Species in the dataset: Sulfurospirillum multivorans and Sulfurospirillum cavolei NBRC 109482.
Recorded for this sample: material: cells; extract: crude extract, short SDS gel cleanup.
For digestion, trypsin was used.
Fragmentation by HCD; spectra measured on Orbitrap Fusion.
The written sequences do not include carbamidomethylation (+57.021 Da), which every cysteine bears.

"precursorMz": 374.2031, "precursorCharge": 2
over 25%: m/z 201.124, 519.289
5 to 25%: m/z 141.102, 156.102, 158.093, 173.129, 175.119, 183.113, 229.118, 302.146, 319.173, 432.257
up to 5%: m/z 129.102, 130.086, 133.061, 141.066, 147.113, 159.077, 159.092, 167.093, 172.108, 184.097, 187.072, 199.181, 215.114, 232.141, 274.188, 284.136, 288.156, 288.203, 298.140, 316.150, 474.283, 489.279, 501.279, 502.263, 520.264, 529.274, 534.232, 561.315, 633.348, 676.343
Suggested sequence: DISLSGR (near certain)
Modifications: none | Chemical formula: C30H54N10O12 | Theoretical neutral mass: 746.3923 Da | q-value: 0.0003 | From protein: Isocitrate dehydrogenase [NADP] (icd, A0AA86ANI6) | Residues: 43-49 | Precursor neutral mass: 746.392 Da | Residues whose order the peaks leave open: D1-I2
Peak annotations:
- 201.124: a2
- 519.289: y5
- 319.173: y3
- 175.119: y1
- 302.146: y3-NH3
- 432.257: y4
- 158.093: y1-NH3
- 229.118: b2
- 501.279: y5-H2O
- 215.114: y2-NH3
- 298.140: b3-H2O
- 232.141: y2
- 502.263: y5-NH3
- 288.156: a3
- 316.150: b3